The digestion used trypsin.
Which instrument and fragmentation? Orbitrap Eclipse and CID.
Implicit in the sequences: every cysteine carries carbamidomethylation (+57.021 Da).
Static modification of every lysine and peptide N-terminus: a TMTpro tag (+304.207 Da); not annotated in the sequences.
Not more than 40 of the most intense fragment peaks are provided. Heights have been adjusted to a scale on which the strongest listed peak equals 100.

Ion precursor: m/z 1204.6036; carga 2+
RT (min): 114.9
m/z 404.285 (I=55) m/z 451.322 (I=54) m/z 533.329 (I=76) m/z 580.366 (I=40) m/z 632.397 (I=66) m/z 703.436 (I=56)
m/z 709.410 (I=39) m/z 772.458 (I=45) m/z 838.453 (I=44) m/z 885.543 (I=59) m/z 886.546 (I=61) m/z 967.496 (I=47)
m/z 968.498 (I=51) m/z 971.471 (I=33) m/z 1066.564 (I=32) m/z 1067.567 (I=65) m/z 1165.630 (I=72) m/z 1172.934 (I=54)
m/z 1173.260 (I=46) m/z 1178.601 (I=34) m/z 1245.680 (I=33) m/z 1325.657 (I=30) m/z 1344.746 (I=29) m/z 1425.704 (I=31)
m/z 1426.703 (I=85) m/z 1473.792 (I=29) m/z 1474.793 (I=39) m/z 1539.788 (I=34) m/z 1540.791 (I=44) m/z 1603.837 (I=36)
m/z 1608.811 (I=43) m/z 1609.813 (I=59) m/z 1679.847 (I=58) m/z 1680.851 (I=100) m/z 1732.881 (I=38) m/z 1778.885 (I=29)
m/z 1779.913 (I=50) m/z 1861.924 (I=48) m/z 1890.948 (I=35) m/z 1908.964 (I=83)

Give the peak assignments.
y1 451.322
y2 580.366
y3 709.410
y4 838.453
y5 967.496
y6 1066.564
y9 1425.704
b1 404.285
b2 533.329
b3 632.397
b4 703.436
b5-H3PO4 772.458
b6-H3PO4 885.543
b6-H3PO4 iso1 886.546
y5 iso1 968.498

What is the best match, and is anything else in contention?
VEVAS[+79.9663]ITEEVEEEEK
Conf.: 0.98
Close rivals: nothing close

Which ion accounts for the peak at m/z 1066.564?
m/z 1066.564 corresponds to y6, i.e. the last 6 residues (VEEEEK), charge 1+.

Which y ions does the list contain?
y1, y2, y3, y4, y5, y6 and y9.

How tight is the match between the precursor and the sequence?
From the calculated m/z, 1204.6025, an error of +0.9 ppm follows.

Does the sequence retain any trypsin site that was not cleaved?
There are none.